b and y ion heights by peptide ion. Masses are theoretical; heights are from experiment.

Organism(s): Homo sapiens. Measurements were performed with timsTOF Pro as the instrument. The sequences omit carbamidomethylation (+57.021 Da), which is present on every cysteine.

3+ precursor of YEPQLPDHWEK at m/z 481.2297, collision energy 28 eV
- 462.235		71 [y3+]
- 599.294		100 [y4+]
- 631.309		58 [b5+]
- 648.288		55 [b10++]
- 714.321		21 [y5+]
- 811.373		57 [y6+]
- 924.457		52 [y7+]
- 1052.516		75 [y8+]

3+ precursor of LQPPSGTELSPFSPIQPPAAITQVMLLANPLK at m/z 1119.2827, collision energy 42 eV
- 471.293		20 [y4+]
- 542.330		39 [y5+]
- 655.414		32 [y6+]
- 810.399		28 [b8+]
- 838.992		100 [y16++]
- 899.538		41 [y8+]
- 923.483		33 [b9+]
- 1010.515		31 [b10+]
- 1254.636		4 [b12+]
- 1341.668		18 [b13+]
- 1438.721		26 [b14+]
- 1551.805		14 [b15+]
- 1679.864		5 [b16+]

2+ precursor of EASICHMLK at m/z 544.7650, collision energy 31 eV
- 391.237		55 [y3+]
- 401.203		100 [b4+]
- 528.296		75 [y4+]
- 688.327		43 [y5+]
- 801.411		66 [y6+]
- 888.443		72 [y7+]
- 959.480		67 [y8+]

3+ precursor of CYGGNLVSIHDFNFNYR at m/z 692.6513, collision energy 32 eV
- 324.101		37 [b2+]
- 338.182		11 [y2+]
- 381.123		41 [b3+]
- 551.261		43 [b10++]
- 552.187		58 [b5+]
- 556.749		83 [y8++]
- 599.294		53 [y4+]
- 608.774		11 [b11++]
- 613.291		21 [y9++]
- 656.807		52 [y10++]
- 665.271		48 [b6+]
- 682.309		46 [b12++]
- 706.341		65 [y11++]
- 713.337		33 [y5+]
- 762.883		59 [y12++]
- 764.340		35 [b7+]
- 819.905		45 [y13++]
- 848.416		55 [y14++]
- 851.372		23 [b8+]
- 860.405		65 [y6+]
- 876.926		100 [y15++]
- 958.458		50 [y16++]
- 975.432		25 [y7+]
- 1112.491		79 [y8+]
- 1225.575		21 [y9+]
- 1312.607		45 [y10+]
- 1411.675		5 [y11+]

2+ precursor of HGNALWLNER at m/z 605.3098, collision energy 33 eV
- 304.162		38 [y2+]
- 309.131		32 [b3+]
- 380.168		48 [b4+]
- 418.204		14 [y3+]
- 493.252		50 [b5+]
- 531.289		41 [y4+]
- 717.368		20 [y5+]
- 792.415		28 [b7+]
- 830.452		22 [y6+]
- 901.489		65 [y7+]
- 906.458		31 [b8+]
- 1015.532		37 [y8+]
- 1072.553		100 [y9+]

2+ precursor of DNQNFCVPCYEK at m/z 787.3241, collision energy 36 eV
- 358.136		36 [b3+]
- 439.219		37 [y3+]
- 472.179		42 [b4+]
- 599.249		37 [y4+]
- 619.247		42 [b5+]
- 696.302		100 [y5+]
- 779.278		37 [b6+]
- 795.371		19 [y6+]
- 955.401		43 [y7+]
- 1102.470		26 [y8+]
- 1216.513		35 [y9+]

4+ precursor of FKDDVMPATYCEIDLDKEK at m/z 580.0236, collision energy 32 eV
- 276.171		52 [b2+]
- 404.250		35 [y3+]
- 506.225		41 [b4+]
- 519.277		31 [y4+]
- 575.276		100 [y9++]
- 605.293		58 [b5+]
- 632.361		40 [y5+]
- 656.808		40 [y10++]
- 736.333		43 [b6+]
- 742.851		58 [y12++]
- 747.388		33 [y6+]
- 791.377		55 [y13++]
- 860.472		31 [y7+]
- 904.423		30 [b8+]
- 989.515		29 [y8+]
- 1149.546		16 [y9+]
- 1312.609		47 [y10+]

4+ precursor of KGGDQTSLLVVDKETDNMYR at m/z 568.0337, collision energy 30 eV
- 469.223		47 [y3+]
- 500.277		69 [b10++]
- 528.743		59 [y8++]
- 583.266		74 [y4+]
- 586.256		79 [y9++]
- 587.278		53 [b6+]
- 635.790		77 [y10++]
- 674.310		100 [b7+]
- 685.324		74 [y11++]
- 698.293		33 [y5+]
- 741.867		74 [y12++]
- 786.417		59 [b15++]
- 787.394		58 [b8+]
- 798.409		39 [y13++]
- 799.340		21 [y6+]
- 841.925		83 [y14++]
- 900.479		73 [b9+]
- 928.383		35 [y7+]
- 1056.478		40 [y8+]
- 1171.505		28 [y9+]
- 1270.573		6 [y10+]

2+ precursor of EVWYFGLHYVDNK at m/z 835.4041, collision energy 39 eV
- 376.183		57 [y3+]
- 415.198		100 [b3+]
- 475.251		48 [y4+]
- 638.314		24 [y5+]
- 725.329		91 [b5+]
- 945.479		71 [y8+]
- 1032.494		49 [b8+]
- 1092.547		37 [y9+]
- 1195.557		18 [b9+]
- 1255.611		14 [y10+]
- 1441.690		66 [y11+]

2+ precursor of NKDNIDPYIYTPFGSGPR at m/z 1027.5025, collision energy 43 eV
- 585.299		82 [b5+]
- 700.326		100 [b6+]
- 717.368		78 [y7+]
- 981.479		54 [y9+]
- 1354.679		47 [y12+]

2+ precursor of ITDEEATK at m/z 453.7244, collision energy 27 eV
- 248.160		91 [y2+]
- 319.198		100 [y3+]
- 448.240		82 [y4+]
- 577.283		65 [y5+]
- 692.310		38 [y6+]
- 793.357		50 [y7+]